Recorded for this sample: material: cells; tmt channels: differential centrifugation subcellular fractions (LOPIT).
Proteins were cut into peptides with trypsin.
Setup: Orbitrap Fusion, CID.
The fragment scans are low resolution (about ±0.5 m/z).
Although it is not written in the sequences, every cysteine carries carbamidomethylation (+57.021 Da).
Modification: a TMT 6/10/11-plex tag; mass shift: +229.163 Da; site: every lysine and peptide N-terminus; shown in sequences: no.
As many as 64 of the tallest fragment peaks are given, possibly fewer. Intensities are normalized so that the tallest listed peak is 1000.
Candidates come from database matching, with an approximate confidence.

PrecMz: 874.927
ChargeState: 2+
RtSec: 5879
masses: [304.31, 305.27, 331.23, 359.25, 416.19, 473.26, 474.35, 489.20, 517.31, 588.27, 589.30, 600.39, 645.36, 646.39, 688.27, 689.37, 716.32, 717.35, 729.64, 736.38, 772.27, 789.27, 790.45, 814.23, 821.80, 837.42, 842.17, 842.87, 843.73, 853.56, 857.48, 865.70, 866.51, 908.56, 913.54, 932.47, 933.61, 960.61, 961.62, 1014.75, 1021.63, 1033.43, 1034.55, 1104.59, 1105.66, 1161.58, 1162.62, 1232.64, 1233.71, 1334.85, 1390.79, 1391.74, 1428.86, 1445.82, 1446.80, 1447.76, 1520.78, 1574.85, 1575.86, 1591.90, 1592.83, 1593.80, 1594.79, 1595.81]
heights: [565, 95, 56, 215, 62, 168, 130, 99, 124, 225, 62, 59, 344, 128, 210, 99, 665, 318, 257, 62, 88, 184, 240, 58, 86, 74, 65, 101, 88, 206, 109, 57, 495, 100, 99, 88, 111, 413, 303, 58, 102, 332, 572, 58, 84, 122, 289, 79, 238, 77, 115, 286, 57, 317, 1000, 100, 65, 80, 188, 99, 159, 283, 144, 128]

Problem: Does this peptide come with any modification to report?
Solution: No reportable modification.

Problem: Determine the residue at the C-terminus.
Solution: It is arginine (R).

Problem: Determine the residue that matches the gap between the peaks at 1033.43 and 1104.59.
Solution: Peak-to-peak difference 71.16; matches alanine (A), residue mass 71.04.

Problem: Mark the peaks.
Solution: 304.31 [y_2]; 789.27 [y_6]; 1033.43 [y_8]; 1104.59 [y_9]; 1161.58 [y_10]; 1232.64 [y_11]; 1390.79 [y_13]; 359.25 [b_1]; 416.19 [b_2]; 517.31 [b_3]; 588.27 [b_4]; 645.36 [b_5]; 716.32 [b_6]; 960.61 [b_8]; 1445.82 [b_12]; 1574.85 [b_13]; 772.27 [y_6-NH3]; 331.23 [a_1]; 489.20 [a_3]; 688.27 [a_6]; 932.47 [a_8]; 589.30 [b_4 iso1]; 646.39 [b_5 iso1]; 717.35 [b_6 iso1]; 961.62 [b_8 iso1]

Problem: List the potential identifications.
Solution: EGTAGAPFPSWDER, very strong

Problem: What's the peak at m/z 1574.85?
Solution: Peak m/z 1574.85 -> b_13: the first 13 residues (EGTAGAPFPSWDE), charge 1+.

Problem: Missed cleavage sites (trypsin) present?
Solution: The peptide contains none.

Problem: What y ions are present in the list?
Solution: y2, y6, y8, y9, y10, y11 and y13.

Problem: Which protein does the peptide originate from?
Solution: Tetratricopeptide repeat domain 4 (PAPYR_5568, A0ABQ8UM97), residues 377 to 390.